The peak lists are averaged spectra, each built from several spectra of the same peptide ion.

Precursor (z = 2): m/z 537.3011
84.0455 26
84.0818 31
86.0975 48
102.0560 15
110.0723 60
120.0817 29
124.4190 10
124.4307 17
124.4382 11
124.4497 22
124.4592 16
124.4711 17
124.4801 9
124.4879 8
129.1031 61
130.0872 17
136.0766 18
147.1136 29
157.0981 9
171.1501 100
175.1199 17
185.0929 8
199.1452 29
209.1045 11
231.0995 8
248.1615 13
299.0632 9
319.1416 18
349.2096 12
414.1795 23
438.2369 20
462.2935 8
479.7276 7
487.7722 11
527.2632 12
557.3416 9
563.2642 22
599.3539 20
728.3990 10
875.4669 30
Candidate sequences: {"VVFEHITTK": "good"}
Mods: none | Elemental formula: C50H80N12O14 | Backbone bonds with an ion: 8 of 8
Fragment ions:
84.0455 26 imm. E-H2O
84.0818 31 imm. K-NH3
86.0975 48 imm. L/I
102.0560 15 imm. E
110.0723 60 imm. H
120.0817 29 imm. F
124.4190 10 ?
124.4307 17 ?
124.4382 11 ?
124.4497 22 ?
124.4592 16 ?
124.4711 17 ?
124.4801 9 ?
124.4879 8 ?
129.1031 61 y(1)-H2O
130.0872 17 y(1)-NH3
136.0766 18 ?
147.1136 29 y(1)
157.0981 9 ?
171.1501 100 a(2)
175.1199 17 ?
185.0929 8 ?
199.1452 29 b(2)
209.1045 11 ?
231.0995 8 ?
248.1615 13 y(2)
299.0632 9 ?
319.1416 18 ?
349.2096 12 y(3)
414.1795 23 internal FEH
438.2369 20 y(7)++
462.2935 8 y(4)
479.7276 7 ?
487.7722 11 y(8)++
527.2632 12 internal FEHI
557.3416 9 ?
563.2642 22 ?
599.3539 20 y(5)
728.3990 10 y(6)
875.4669 30 y(7)

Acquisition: Organism of origin: Escherichia coli. How were the ions fragmented? By HCD.